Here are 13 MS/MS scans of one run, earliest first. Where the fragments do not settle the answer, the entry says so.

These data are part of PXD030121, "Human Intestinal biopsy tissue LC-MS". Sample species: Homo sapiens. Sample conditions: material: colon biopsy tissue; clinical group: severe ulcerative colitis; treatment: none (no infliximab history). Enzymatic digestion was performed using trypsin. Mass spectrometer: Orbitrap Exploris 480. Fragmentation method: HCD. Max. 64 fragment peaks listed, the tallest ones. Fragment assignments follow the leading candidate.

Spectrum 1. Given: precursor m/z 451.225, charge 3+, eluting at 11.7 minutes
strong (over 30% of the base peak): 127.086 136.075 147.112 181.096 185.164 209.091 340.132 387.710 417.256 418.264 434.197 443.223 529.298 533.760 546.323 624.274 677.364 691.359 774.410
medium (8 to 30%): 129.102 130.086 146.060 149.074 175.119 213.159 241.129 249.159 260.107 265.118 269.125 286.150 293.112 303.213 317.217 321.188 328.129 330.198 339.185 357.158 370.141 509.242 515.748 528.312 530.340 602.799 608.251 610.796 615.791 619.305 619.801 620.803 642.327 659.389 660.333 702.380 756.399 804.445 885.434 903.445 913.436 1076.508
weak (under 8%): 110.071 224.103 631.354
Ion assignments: 175.12 is y1; 303.21 is y2; 417.26 is y3; 530.34 is y4; 659.39 is y5; 330.20 is y5^2+; 774.41 is y6; 387.71 is y6^2+; 903.45 is y7; 533.76 is y8^2+; 619.31 is y9^2+; 286.15 is b2; 321.19 is y5-H2O^2+; 756.40 is y6-H2O; 885.43 is y7-H2O; 443.22 is y7-H2O^2+; 610.80 is y9-NH3^2+; 269.13 is b2-NH3; 136.08 is Y immonium; 619.80 is y9^2+ 13C
Possible identities: {"NK(carb)YEDEINKR": "85%"}
Monoisotopic mass: 1350.6528 Da; Observed mass: 1350.653 Da; Residues whose order the peaks leave open: none

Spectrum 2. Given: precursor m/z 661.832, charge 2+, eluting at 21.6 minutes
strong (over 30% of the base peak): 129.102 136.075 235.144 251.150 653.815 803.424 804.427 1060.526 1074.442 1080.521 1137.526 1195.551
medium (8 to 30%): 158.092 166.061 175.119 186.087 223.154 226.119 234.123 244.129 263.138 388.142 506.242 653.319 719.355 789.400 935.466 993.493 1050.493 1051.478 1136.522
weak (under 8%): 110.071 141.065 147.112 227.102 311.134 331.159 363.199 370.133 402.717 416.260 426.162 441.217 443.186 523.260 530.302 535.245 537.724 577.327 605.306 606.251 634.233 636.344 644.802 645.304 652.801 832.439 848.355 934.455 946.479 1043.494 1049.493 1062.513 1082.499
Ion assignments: 147.11 is y1; 506.24 is y4; 605.31 is y5; 719.36 is y6; 832.44 is y7; 946.48 is y8; 1060.53 is y9; 263.14 is b2; 129.10 is y1-H2O; 1043.49 is y9-NH3; 235.14 is a2; 653.32 is prec-NH3^2+; 136.08 is Y immonium
Possible identities: {"YVNNLNVTEEK": "98%"}
Monoisotopic mass: 1321.6514 Da; Observed mass: 1321.649 Da; Residues whose order the peaks leave open: Y1-V2, T8-E10

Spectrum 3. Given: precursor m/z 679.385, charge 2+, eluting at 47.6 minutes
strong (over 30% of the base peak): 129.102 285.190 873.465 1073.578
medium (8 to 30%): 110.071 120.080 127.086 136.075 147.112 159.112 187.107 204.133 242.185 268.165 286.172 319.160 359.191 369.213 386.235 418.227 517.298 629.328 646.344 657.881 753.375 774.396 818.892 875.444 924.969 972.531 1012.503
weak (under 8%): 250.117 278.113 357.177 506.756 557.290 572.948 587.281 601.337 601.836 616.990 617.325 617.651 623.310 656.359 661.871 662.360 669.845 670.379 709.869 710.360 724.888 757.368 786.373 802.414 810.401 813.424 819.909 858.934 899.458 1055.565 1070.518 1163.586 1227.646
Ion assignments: 147.11 is y1; 204.13 is y2; 319.16 is y3; 418.23 is y4; 517.30 is y5; 646.34 is y6; 774.40 is y7; 873.47 is y8; 972.53 is y9; 1073.58 is y10; 285.19 is b2; 386.24 is b3; 129.10 is y1-H2O; 187.11 is y2-NH3; 757.37 is y7-NH3; 1055.57 is y10-H2O; 1227.65 is y11-NH3; 268.17 is b2-NH3; 369.21 is b3-NH3; 670.38 is prec-H2O^2+; 357.18 is internal VQE
Possible identities: {"IK(carb)TVVQEVVDGK": "85%"}
Monoisotopic mass: 1356.7613 Da; Observed mass: 1356.755 Da; Residues whose order the peaks leave open: I1-K2

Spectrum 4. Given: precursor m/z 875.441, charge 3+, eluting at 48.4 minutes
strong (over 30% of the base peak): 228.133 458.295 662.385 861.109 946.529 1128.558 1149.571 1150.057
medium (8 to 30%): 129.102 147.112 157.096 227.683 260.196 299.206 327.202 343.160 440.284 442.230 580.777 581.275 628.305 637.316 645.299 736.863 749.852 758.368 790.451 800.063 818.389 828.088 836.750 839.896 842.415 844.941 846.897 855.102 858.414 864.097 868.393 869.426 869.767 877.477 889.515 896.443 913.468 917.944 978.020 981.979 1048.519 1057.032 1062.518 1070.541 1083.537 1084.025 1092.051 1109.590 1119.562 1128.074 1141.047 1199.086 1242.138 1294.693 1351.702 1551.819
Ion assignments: 147.11 is y1; 260.20 is y2; 458.30 is y4; 662.39 is y6; 790.45 is y7; 889.52 is y8; 946.53 is y9; 1109.59 is y10; 1294.69 is y12; 1351.70 is y13; 1551.82 is y15; 844.94 is y16^2+; 913.47 is y17^2+; 1092.05 is y20^2+; 1149.57 is y21^2+; 1199.09 is y22^2+; 157.10 is b2; 228.13 is b3; 327.20 is b4; 442.23 is b5; 580.78 is b11^2+; 637.32 is b12^2+; 758.37 is b15^2+; 839.90 is b16^2+; 917.94 is b18^2+; 981.98 is b19^2+; 1084.03 is b21^2+; 440.28 is y4-H2O; 1083.54 is y20-NH3^2+; 1141.05 is y21-NH3^2+; 749.85 is b15-NH3^2+; 129.10 is a2; 299.21 is a4; 869.43 is prec-H2O^3+; 869.77 is prec-NH3^3+; 343.16 is internal GAVD; 581.28 is b11^2+ 13C
Possible identities: {"VGAVDADK(carb)HHSLGGQYGVQGFPTIK": "85%"}
Monoisotopic mass: 2623.3143 Da; Observed mass: 2623.301 Da; Residues whose order the peaks leave open: V1-G2, A6-K8, G14-Q15, G20-F21, P22-T23

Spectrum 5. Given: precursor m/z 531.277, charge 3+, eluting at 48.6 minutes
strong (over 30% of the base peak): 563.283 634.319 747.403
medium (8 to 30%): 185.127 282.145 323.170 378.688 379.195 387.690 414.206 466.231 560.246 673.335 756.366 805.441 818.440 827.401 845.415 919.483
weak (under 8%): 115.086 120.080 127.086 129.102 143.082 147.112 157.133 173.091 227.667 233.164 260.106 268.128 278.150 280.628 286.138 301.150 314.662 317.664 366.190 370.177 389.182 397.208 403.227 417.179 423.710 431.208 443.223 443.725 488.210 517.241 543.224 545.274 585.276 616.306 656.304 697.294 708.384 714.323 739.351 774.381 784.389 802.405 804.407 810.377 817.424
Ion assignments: 147.11 is y1; 278.15 is y2; 379.20 is y3; 466.23 is y4; 563.28 is y5; 282.15 is y5^2+; 634.32 is y6; 317.66 is y6^2+; 747.40 is y7; 818.44 is y8; 919.48 is y9; 260.11 is b2; 431.21 is b3; 560.25 is b4; 280.63 is b4^2+; 673.34 is b5; 774.38 is b6; 387.69 is b6^2+; 845.42 is b7; 129.10 is y1-H2O; 545.27 is y5-H2O; 616.31 is y6-H2O; 543.22 is b4-NH3; 656.30 is b5-NH3; 756.37 is b6-H2O; 378.69 is b6-H2O^2+; 827.40 is b7-H2O; 414.21 is b7-H2O^2+; 817.42 is a7; 157.13 is internal AL-CO; 173.09 is internal TA; 185.13 is internal AL; 268.13 is internal PST-H2O; 286.14 is internal PST; 301.15 is internal K(carb)E; 417.18 is internal PSTM
Possible identities: {"MQK(carb)EITALAPSTMK": "85%"}
Monoisotopic mass: 1590.8109 Da; Observed mass: 1590.809 Da; Residues whose order the peaks leave open: M1-Q2

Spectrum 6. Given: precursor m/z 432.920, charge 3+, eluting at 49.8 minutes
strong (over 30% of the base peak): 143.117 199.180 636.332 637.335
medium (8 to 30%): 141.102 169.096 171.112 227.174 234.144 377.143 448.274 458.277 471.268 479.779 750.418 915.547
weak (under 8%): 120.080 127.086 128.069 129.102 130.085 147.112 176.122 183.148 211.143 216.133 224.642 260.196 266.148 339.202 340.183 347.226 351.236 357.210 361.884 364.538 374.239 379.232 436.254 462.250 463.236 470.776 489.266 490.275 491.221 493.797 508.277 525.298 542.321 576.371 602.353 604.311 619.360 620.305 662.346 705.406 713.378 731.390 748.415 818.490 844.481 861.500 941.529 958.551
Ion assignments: 147.11 is y1; 234.14 is y2; 347.23 is y3; 448.27 is y4; 224.64 is y4^2+; 748.42 is y6; 861.50 is y7; 958.55 is y8; 479.78 is y8^2+; 171.11 is b2; 339.20 is b4; 436.25 is b5; 129.10 is y1-H2O; 130.09 is y1-NH3; 216.13 is y2-H2O; 602.35 is y5-NH3; 731.39 is y6-NH3; 844.48 is y7-NH3; 941.53 is y8-NH3; 470.78 is y8-H2O^2+; 471.27 is y8-NH3^2+; 143.12 is a2; 266.15 is internal PAP; 340.18 is internal PIE; 379.23 is internal LPAP; 508.28 is internal PAPIE
Possible identities: {"GLPAPIEK(carb)TISK": "75%"}
Observed mass: 1295.738 Da

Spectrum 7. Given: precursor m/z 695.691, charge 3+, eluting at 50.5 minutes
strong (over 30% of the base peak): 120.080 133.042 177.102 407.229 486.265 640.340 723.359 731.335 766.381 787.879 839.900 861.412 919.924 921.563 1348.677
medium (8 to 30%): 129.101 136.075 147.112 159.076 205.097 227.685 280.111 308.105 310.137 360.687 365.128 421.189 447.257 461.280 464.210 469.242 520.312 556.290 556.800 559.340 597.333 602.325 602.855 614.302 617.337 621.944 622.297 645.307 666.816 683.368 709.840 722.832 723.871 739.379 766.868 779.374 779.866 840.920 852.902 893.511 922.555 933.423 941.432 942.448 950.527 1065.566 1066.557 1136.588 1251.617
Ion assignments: 147.11 is y1; 407.23 is y3; 520.31 is y4; 683.37 is y5; 893.51 is y7; 447.26 is y7^2+; 950.53 is y8; 1065.57 is y9; 1136.59 is y10; 1251.62 is y11; 1348.68 is y12; 723.36 is y13^2+; 486.27 is b4; 640.34 is b6; 645.31 is b13^2+; 129.10 is y1-H2O; 469.24 is b4-NH3; 360.69 is b7-NH3^2+; 310.14 is internal PPD; 464.21 is internal PGPPD; 136.08 is Y immonium
Possible identities: {"K(carb)KGEPGPPDADGPLYLPYK": "55%", "KK(carb)GEPGPPDADGPLYLPYK": "30%"}
Observed mass: 2084.051 Da

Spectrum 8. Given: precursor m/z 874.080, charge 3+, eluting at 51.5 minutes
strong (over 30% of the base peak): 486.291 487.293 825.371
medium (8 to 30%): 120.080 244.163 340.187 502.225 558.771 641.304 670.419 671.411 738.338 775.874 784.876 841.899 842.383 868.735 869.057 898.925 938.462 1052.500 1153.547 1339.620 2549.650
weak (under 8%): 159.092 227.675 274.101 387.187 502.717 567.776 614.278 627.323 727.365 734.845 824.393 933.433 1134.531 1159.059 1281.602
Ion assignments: 244.16 is y2; 738.34 is y8; 825.37 is y9; 938.46 is y10; 1052.50 is y11; 1153.55 is y12; 1339.62 is y13; 1134.53 is b11; 567.78 is b11^2+; 1281.60 is b12; 641.30 is b12^2+; 784.88 is b14^2+; 841.90 is b15^2+; 734.85 is y14-H2O^2+; 502.23 is b10-H2O^2+; 502.72 is b10-NH3^2+; 558.77 is b11-H2O^2+; 775.87 is b14-H2O^2+; 933.43 is b17-NH3^2+; 120.08 is F immonium; 159.09 is W immonium
Possible identities: {"FNGGGHINHSIFWTNLSPN(-nh3)GGGEPK": "35%"}
Observed mass: 2619.218 Da

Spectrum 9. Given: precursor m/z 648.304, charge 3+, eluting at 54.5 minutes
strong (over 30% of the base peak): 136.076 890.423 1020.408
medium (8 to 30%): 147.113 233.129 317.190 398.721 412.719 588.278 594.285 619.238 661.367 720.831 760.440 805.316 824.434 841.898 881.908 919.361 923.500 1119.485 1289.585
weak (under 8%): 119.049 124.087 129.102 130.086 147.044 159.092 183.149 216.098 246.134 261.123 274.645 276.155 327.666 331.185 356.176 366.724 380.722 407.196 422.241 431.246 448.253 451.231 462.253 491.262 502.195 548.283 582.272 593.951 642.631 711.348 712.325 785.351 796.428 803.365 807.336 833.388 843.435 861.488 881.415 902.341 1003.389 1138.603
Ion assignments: 147.11 is y1; 276.16 is y2; 407.20 is y3; 619.24 is y5; 805.32 is y6; 919.36 is y7; 1020.41 is y8; 720.83 is y12^2+; 785.35 is y13^2+; 841.90 is y14^2+; 890.42 is y15^2+; 593.95 is y15^3+; 261.12 is b2; 923.50 is b8; 462.25 is b8^2+; 711.35 is b12^2+; 129.10 is y1-H2O; 130.09 is y1-NH3; 902.34 is y7-NH3; 1003.39 is y8-NH3; 502.20 is y8-NH3^2+; 712.33 is y12-NH3^2+; 833.39 is y14-NH3^2+; 881.42 is y15-H2O^2+; 881.91 is y15-NH3^2+; 233.13 is a2; 642.63 is prec-NH3^3+; 216.10 is internal TN; 136.08 is Y immonium; 159.09 is W immonium; 594.29 is y15^3+ 13C
Possible identities: {"YPIEHGIITNWD(-h2o)DMEK": "55%", "YPIEHGIITNWDD(-h2o)MEK": "30%"}
Observed mass: 1941.890 Da

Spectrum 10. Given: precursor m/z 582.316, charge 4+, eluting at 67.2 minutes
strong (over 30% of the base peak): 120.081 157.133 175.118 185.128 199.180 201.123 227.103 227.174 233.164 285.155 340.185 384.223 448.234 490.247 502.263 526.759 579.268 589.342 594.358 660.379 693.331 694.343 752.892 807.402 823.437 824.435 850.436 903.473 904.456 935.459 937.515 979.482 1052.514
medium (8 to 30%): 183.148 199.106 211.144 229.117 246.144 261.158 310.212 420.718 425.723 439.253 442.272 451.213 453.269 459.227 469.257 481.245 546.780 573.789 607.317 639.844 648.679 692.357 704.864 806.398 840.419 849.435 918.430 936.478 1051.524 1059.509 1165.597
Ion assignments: 175.12 is y1; 840.42 is y7; 420.72 is y7^2+; 1052.51 is y9; 526.76 is y9^2+; 1165.60 is y10; 639.84 is y11^2+; 752.89 is y13^2+; 502.26 is y13^3+; 285.16 is b3; 384.22 is b4; 594.36 is b6; 310.21 is internal IVP; 340.19 is internal PEI; 439.25 is internal PIVE; 453.27 is internal PEIL
Possible identities: {"NGIVPIVEPEILPDGDHDLKR": "90%"}
Monoisotopic mass: 2325.2329 Da; Observed mass: 2325.235 Da; Residues whose order the peaks leave open: N1-I3, P5-I6, V7-E8, P9-E10, P13-D14, G15-K20

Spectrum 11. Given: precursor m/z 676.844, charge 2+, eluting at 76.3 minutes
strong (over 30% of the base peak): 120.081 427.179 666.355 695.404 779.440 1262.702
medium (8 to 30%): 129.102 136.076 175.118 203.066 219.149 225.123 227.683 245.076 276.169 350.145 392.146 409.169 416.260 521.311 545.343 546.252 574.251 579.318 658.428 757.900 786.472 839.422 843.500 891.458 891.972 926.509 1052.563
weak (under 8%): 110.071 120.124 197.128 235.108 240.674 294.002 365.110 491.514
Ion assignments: 175.12 is y1; 416.26 is y3; 579.32 is y4; 666.36 is y5; 779.44 is y6; 926.51 is y7; 225.12 is b2; 427.18 is b4; 574.25 is b5; 409.17 is b4-H2O; 197.13 is a2; 546.25 is a5; 203.07 is internal SD; 120.08 is F immonium; 136.08 is Y immonium
Possible identities: {"(pyro)-ELSDFISYLQR": "75%"}
Observed mass: 1351.673 Da

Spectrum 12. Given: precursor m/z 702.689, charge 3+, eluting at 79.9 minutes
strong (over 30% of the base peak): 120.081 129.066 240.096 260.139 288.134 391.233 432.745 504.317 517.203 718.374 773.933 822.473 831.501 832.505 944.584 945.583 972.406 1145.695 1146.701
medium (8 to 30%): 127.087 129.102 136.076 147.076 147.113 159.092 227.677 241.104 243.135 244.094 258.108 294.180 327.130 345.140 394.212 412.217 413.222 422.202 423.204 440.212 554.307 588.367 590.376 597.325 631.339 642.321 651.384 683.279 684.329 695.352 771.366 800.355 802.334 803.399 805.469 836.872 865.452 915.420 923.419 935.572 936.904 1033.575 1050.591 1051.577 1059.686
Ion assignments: 147.11 is y1; 294.18 is y2; 391.23 is y3; 504.32 is y4; 651.38 is y5; 935.57 is y7; 1050.59 is y8; 288.13 is b2; 517.20 is b4; 800.36 is b7; 129.10 is y1-H2O; 1033.58 is y8-NH3; 683.28 is b6-H2O; 260.14 is a2; 327.13 is internal NDP; 412.22 is internal PSVQ; 120.08 is F immonium; 159.09 is W immonium
Possible identities: {"TWNDPSVQQDIK(carb)FLPFK": "90%"}
Monoisotopic mass: 2105.0582 Da; Observed mass: 2105.045 Da; Residues whose order the peaks leave open: T1-W2, N3-D4, P5-V7, I11-K12

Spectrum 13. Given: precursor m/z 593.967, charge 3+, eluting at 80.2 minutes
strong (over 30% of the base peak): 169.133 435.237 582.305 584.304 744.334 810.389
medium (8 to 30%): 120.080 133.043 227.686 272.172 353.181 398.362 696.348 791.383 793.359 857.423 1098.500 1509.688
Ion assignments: 272.17 is y2; 435.24 is y3; 582.31 is y4; 696.35 is y5; 810.39 is y6; 584.30 is b7; 744.33 is b8; 857.42 is b9; 793.36 is y6-NH3; 120.08 is F immonium; 133.04 is C(cam) immonium
Possible identities: {"SGT(-h2o)ASVVC(cam)LLNNFYPR": "35%", "SGTAS(-h2o)VVC(cam)LLNNFYPR": "25%", "S(-h2o)GTASVVC(cam)LLNNFYPR": "25%"}
Observed mass: 1778.879 Da